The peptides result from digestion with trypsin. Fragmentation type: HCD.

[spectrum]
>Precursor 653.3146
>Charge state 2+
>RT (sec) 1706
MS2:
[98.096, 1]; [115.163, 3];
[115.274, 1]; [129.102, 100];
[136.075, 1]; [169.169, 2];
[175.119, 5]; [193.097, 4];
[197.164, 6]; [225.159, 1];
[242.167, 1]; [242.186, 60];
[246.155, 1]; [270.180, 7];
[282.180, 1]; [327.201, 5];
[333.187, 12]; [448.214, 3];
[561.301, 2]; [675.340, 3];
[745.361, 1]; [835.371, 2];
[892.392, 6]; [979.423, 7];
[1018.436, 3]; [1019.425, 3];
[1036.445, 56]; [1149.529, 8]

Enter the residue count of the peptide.
Number of residues: 12.

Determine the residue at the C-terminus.
Arginine, symbol R.

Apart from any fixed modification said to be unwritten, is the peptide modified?
Yes. Modification list: carbamidomethylation on the N-terminus and carbamidomethylation on C6.

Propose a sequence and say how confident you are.
(cam)-VIGSGC(cam)NLDSAR
Match confidence: very likely
Other candidates: none in contention

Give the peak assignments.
{"129.10": "a1", "175.12": "y1", "242.19": "a2", "246.16": "y2", "270.18": "b2", "327.20": "b3", "333.19": "y3", "448.21": "y4", "561.30": "y5", "675.34": "y6", "835.37": "y7", "892.39": "y8", "979.42": "y9", "1018.44": "y10-H2O", "1019.43": "y10-NH3", "1036.45": "y10", "1149.53": "y11"}

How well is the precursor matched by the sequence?
Taking 653.3144 as the calculated m/z, the error equals +0.3 ppm.

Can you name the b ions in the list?
b2 and b3.

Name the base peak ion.
m/z 129.102 represents a1, namely the first residue (V), charge 1+, minus CO.